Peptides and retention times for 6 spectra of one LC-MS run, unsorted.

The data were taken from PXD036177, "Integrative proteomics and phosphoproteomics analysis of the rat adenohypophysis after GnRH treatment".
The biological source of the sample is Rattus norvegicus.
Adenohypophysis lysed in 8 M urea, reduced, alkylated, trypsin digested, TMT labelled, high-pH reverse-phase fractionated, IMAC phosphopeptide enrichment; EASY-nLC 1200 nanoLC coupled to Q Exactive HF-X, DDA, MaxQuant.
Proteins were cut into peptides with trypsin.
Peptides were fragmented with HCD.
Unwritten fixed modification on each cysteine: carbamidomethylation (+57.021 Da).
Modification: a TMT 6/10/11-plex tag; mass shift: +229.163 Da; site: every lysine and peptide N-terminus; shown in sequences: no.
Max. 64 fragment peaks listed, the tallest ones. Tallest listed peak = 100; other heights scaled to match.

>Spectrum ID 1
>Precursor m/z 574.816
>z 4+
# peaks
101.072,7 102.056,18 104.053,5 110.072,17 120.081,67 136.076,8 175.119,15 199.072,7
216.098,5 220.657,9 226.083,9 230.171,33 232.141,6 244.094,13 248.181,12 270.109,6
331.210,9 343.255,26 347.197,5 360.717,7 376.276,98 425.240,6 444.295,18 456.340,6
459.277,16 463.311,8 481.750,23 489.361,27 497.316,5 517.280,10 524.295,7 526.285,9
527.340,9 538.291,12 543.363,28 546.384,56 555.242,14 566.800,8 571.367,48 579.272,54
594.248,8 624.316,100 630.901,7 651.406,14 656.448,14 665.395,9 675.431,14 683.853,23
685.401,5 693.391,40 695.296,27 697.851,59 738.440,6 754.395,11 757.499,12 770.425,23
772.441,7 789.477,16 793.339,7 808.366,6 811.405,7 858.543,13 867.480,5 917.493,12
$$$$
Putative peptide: SAAPHPGDIGDFINEGLK, 99%
What each peak is:
immonium E 102.056
immonium H 110.072
immonium F 120.081
int NE-CO 216.098
int NE-H2O 226.083
cleaved tag 230.171
int NE 244.094
int PGD 270.109
b5++ 347.197
y1 376.276
b3 459.277
b8++ 481.750
y2 489.361
b9++ 538.291
y3 546.384
int PGDIGD 555.242
b10++ 566.800
b11++ 624.316
a5 665.395
y4 675.431
b5 693.391
b12++ 697.851
b13++ 754.395
Probably mixed in: IPPNSETTLVLVGR [z=3] - y1 175.119, y2 232.141, y3 331.210, y4 444.295, y5 543.363, b4 651.406, y6 656.448, b5 738.440, y7 757.499, y8 858.543, b6 867.480
Elution time: 45.5 minutes

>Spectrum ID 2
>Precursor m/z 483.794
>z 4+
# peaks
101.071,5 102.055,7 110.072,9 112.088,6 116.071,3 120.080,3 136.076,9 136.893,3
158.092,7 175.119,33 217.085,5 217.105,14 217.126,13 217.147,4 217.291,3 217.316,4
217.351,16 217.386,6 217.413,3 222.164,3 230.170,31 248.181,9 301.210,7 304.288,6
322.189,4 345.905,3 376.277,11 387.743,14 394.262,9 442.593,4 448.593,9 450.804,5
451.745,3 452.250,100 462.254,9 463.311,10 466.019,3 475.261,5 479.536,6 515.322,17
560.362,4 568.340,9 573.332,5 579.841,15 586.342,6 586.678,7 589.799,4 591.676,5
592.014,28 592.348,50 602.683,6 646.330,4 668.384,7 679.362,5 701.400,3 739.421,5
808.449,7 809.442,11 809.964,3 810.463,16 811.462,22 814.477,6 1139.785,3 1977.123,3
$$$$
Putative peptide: AKEIEEQNKR, 99%
What each peak is:
immonium Q 101.071
immonium E 102.055
immonium R-NH3 112.088
y1-NH3 158.092
y1 175.119
cleaved tag 230.170
b1 301.210
y4++ 387.743
b3++ 394.262
b4++ 450.804
prec-NH3++++ 479.536
b5++ 515.322
y7++ 573.332
b6++ 579.841
b9+++ 586.678
Elution time: 16.4 minutes

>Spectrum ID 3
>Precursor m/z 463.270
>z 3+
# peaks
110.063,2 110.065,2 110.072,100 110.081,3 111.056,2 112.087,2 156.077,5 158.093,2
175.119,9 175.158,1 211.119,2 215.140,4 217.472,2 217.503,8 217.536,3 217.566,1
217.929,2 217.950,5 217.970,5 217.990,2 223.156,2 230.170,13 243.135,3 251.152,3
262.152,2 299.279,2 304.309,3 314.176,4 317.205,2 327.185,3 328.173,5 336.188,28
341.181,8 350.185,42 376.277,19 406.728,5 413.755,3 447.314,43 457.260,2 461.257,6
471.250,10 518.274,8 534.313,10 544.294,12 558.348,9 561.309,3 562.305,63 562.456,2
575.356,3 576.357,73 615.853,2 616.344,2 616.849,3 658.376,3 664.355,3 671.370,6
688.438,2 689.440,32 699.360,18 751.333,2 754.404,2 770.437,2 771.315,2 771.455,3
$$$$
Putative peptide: SSGTHLEAK, 99%
What each peak is:
immonium H 110.072
int LE-CO 215.140
int HL-CO 223.156
cleaved tag 230.170
int LE 243.135
int HL 251.152
b1 317.205
b5-H2O++ 341.181
b5++ 350.185
y1 376.277
b6++ 406.728
y5++ 413.755
y2 447.314
b3 461.257
b7++ 471.250
a4 534.313
b4-H2O 544.294
y3-H2O 558.348
b4 562.305
y3 576.357
a5 671.370
y4 689.440
b5 699.360
Elution time: 14.0 minutes

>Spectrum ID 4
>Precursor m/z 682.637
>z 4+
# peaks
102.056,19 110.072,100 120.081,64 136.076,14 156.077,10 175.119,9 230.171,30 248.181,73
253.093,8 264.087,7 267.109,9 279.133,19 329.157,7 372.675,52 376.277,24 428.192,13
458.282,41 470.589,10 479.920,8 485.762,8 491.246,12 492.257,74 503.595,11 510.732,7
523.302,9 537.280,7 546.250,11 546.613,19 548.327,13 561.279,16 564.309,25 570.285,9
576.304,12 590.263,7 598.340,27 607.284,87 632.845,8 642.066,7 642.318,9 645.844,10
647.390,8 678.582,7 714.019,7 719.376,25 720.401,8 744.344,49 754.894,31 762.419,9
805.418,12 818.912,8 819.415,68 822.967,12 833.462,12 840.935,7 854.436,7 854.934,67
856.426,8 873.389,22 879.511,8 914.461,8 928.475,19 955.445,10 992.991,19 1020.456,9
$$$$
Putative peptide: RAEEEHLGILGPLIHADVGDK, 99%
What each peak is:
immonium E 102.056
immonium H 110.072
cleaved tag 230.171
y1 376.277
y7++ 485.762
b6++ 491.246
y3 548.327
b8++ 576.304
b9++ 632.845
y4 647.390
y5 762.419
b13++ 822.967
y6 833.462
b14++ 879.511
Elution time: 43.7 minutes

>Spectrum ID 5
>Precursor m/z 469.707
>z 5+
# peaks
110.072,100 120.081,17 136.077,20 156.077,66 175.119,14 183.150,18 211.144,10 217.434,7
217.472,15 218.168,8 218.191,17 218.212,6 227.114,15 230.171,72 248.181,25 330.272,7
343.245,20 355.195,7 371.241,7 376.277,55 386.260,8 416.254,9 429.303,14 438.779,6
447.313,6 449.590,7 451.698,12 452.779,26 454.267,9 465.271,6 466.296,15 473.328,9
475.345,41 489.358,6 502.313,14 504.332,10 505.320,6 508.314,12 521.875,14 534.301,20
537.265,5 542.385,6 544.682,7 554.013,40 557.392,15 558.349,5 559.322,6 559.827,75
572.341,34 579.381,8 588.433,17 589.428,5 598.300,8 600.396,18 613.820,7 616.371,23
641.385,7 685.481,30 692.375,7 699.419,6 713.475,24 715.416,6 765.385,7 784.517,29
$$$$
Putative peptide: KTSEVDLAKPLVK, 99%
What each peak is:
cleaved tag 230.171
y4++ 343.245
y1 376.277
b4++ 452.779
prec-NH3^5 466.296
y2 475.345
b5++ 502.313
y5++ 521.875
int LAK 542.385
b9+++ 554.013
y6++ 557.392
b6++ 559.827
y3 588.433
b7++ 616.371
y4 685.481
Elution time: 36.7 minutes

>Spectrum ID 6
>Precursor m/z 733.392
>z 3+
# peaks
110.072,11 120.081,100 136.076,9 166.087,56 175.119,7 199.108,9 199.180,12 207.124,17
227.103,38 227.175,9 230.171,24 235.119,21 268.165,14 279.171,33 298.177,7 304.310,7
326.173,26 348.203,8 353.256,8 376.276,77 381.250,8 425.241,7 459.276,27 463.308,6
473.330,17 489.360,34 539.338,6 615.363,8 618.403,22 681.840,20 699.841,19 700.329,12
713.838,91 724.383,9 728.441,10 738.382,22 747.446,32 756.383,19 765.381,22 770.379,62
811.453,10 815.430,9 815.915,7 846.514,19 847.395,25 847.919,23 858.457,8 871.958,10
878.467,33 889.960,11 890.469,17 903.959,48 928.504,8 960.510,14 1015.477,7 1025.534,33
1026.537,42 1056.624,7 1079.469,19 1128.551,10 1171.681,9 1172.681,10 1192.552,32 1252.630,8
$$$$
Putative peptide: TQPM(+15.99)TCDLPHLPGLLLF, 99%
What each peak is:
immonium H 110.072
immonium F 120.081
y1 166.087
cleaved tag 230.171
int LPG 268.165
y2 279.171
int DLP 326.173
int LPH 348.203
int LPGL 381.250
b2 459.276
int PHLPGL 615.363
b10++ 713.838
b11++ 770.379
b14++ 903.959
b15++ 960.510
b7-CH4SO 1015.477
b7 1079.469
b8-CH4SO 1128.551
b8 1192.552
Probably mixed in: VFCELFPEVVEEIK [z=3] - y1 376.276, y2 489.360, y3 618.403, y4 747.446, b4 765.381, y5 846.514, b5 878.467, b6 1025.534, y8 1171.681
Elution time: 56.5 minutes